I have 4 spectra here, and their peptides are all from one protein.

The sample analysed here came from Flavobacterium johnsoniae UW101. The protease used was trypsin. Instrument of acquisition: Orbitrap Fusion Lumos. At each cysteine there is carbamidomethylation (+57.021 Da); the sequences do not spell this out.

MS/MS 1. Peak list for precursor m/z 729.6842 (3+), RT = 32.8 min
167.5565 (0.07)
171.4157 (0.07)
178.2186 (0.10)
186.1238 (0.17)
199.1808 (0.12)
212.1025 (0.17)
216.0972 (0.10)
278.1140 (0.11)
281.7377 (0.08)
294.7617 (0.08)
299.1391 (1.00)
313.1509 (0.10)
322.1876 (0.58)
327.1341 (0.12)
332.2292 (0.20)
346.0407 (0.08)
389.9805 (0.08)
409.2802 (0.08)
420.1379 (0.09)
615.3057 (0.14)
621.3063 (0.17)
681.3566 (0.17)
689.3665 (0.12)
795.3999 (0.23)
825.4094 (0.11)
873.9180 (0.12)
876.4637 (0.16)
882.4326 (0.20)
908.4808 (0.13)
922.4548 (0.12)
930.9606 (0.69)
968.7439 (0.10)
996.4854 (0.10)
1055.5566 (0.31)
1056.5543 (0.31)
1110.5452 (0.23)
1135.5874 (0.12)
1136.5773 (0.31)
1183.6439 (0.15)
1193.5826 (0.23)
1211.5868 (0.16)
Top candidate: YYPNTSYDKFINSFDGKK, firm
Annotation: 186.12 internal-GK, 212.10 internal-PN, 216.10 internal-NT, 299.14 a2, 313.15 internal-PNT, 327.13 b2, 332.23 y3, 681.36 y6, 795.40 y7, 825.41 y14^2+, 873.92 y15-NH3^2+, 882.43 y15^2+, 908.48 y8, 922.45 y16-NH3^2+, 930.96 y16^2+, 1055.56 y9, 1056.55 y9 isotope, 1183.64 y10

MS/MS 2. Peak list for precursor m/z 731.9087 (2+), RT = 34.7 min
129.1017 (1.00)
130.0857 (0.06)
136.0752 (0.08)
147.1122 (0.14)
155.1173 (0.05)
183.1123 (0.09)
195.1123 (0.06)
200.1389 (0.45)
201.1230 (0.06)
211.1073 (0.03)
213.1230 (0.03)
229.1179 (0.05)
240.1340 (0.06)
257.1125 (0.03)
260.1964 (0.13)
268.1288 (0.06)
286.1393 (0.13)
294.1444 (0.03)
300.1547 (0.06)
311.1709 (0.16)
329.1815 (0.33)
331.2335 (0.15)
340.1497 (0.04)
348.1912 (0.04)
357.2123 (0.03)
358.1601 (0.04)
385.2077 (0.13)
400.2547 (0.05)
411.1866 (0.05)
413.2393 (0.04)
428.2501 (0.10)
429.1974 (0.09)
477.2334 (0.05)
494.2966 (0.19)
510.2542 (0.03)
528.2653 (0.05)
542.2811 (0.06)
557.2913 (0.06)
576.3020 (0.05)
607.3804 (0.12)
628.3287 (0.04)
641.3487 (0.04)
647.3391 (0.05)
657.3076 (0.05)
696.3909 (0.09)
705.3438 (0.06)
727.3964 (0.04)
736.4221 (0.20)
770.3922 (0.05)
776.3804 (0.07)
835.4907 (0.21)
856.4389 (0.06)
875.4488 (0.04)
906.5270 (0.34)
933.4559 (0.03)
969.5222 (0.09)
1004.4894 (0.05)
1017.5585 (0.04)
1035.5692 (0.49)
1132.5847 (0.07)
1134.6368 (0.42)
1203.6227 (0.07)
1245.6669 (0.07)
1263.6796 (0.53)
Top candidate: AKEVEAVELYALK, firm
Annotation: 129.10 y1-H2O, 130.09 y1-NH3, 136.08 Imm-Y, 147.11 y1, 183.11 b2-NH3, 200.14 b2, 201.12 internal-EV-CO, 211.11 internal-EV-H2O, 229.12 internal-EV, 260.20 y2, 300.15 internal-VEA, 311.17 b3-H2O, 329.18 b3, 331.23 y3, 340.15 internal-EVE-H2O, 348.19 internal-LYA, 357.21 internal-KEV, 358.16 internal-EVE, 400.25 a4, 413.24 internal-AVEL, 428.25 b4, 429.20 internal-EVEA, 477.23 internal-ELYA, 494.30 y4, 557.29 b5, 607.38 y5, 628.33 b6, 696.39 y12^2+, 727.40 b7, 736.42 y6, 835.49 y7, 856.44 b8, 906.53 y8, 969.52 b9, 1017.56 y9-H2O, 1035.57 y9, 1132.58 b10, 1134.64 y10, 1203.62 b11, 1245.67 y11-H2O, 1263.68 y11

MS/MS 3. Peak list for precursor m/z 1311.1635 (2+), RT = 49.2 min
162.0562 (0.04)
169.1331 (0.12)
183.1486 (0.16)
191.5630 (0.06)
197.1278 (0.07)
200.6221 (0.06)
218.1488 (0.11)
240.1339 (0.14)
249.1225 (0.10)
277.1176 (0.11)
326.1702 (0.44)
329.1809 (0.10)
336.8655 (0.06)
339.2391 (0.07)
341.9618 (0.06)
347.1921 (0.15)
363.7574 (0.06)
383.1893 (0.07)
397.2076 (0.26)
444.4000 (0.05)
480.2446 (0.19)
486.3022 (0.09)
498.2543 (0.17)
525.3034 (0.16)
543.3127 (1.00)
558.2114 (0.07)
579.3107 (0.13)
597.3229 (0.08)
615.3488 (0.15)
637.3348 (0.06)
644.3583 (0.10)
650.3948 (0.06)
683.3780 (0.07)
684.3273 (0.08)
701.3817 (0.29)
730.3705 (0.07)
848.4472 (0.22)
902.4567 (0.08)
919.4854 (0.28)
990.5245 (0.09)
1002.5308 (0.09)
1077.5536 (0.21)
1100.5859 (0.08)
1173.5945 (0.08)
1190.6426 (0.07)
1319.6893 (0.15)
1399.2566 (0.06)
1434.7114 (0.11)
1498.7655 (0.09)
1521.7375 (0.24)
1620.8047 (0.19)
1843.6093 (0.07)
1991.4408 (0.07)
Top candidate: FEKPIDATVVSDELSAAFGTPVEAK, firm
Annotation: 169.13 internal-PV-CO, 197.13 internal-PV, 218.15 y2, 249.12 a2, 277.12 b2, 326.17 internal-PID, 329.18 y3-H2O, 339.24 internal-KPI, 347.19 y3, 397.21 internal-PIDA, 498.25 internal-PIDAT, 525.30 y5-H2O, 543.31 y5, 597.32 internal-PIDATV, 615.35 b5, 644.36 y6, 683.38 y7-H2O, 701.38 y7, 730.37 b6, 848.45 y8, 902.46 b8, 919.49 y9, 990.52 y10, 1077.55 y11, 1100.59 b10, 1190.64 y12, 1319.69 y13, 1434.71 y14, 1521.74 y15, 1620.80 y16

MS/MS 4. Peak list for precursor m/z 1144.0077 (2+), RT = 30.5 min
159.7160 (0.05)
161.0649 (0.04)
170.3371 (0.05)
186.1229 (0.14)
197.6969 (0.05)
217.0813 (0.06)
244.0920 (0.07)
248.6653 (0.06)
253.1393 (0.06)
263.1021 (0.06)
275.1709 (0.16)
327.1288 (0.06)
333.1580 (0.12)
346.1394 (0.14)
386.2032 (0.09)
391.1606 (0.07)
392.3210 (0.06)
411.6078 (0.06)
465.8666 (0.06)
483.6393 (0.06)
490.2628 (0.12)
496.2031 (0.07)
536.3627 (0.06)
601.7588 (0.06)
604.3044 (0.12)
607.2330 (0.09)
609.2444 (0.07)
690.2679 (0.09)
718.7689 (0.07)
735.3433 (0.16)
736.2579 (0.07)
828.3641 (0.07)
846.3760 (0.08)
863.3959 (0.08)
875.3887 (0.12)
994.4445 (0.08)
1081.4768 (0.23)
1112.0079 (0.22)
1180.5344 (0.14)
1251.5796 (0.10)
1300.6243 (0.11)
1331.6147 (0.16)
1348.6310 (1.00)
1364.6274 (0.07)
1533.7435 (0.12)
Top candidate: DTFDQM(ox)GKPAVSMQMNSQGAK, firm
Annotation: 186.12 internal-GK, 217.08 b2, 244.09 internal-DQ, 263.10 internal-FD, 275.17 y3, 333.16 internal-M(ox)GK, 346.14 b3-H2O, 386.20 y4-NH3, 391.16 internal-FDQ, 490.26 y5, 604.30 y6, 607.23 b5, 690.27 b6-CH4SO, 735.34 y7, 736.26 b6-H2O, 846.38 y8-NH3, 863.40 y8, 875.39 b8-CH4SO, 994.44 y9, 1081.48 y10, 1112.01 p-CH4SO^2+, 1180.53 y11, 1251.58 y12, 1331.61 y13-NH3, 1348.63 y13, 1533.74 y15

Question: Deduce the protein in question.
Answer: Multifunctional fusion protein (secDF, A5FHP4).

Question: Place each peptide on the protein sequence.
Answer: AKEVEAVELYALK (356-368), DTFDQMGKPAVSMQMNSQGAK (387-407), FEKPIDATVVSDELSAAFGTPVEAK (715-739), YYPNTSYDKFINSFDGKK (777-794).

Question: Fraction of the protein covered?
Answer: 77 of 991 amino acid residues (8%).